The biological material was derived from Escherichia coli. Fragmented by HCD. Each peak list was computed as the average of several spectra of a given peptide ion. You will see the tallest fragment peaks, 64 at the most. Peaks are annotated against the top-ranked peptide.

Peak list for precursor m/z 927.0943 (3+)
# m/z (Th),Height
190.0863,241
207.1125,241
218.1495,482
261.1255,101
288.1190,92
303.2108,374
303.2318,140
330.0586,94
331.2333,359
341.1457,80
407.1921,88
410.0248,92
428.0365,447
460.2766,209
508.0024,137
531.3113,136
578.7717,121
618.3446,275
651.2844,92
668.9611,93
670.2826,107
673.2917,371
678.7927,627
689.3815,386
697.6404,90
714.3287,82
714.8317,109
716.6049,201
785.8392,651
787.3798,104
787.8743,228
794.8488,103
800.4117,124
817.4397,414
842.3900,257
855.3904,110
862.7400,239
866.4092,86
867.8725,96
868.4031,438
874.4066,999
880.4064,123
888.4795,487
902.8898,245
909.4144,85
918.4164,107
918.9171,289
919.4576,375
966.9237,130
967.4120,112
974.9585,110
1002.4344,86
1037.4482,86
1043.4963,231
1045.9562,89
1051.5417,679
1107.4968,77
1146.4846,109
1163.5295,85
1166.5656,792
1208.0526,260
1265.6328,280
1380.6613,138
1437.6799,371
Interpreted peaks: [(218.1495, "y2 +AK"), (331.2333, "y3 +L"), (460.2766, "y4 +E"), (531.3113, "y5 +A"), (618.3446, "y6 +S"), (689.3815, "y7 +A"), (817.4397, "y8 +Q"), (888.4795, "y9 +A"), (1051.5417, "y10 +Y"), (1166.5656, "y11 +D"), (1265.6328, "y12 +V"), (1380.6613, "y13 +D"), (1437.6799, "y14 +G"), (787.8743, "y15^2 +H"), (1045.9562, "b18^2"), (800.4117, "y8-NH3"), (909.4144, "y18-H3PO4^2"), (1163.5295, "y22-H3PO4^2"), (288.1190, "int. SAE")]
Top hit: RKAEEHIS(ph)SSHGDVDYAQASAELAK [70%]; alternatively RKAEEHISS(ph)SHGDVDYAQASAELAK [15%]; alternatively RKAEEHISSS(ph)HGDVDYAQASAELAK [10%]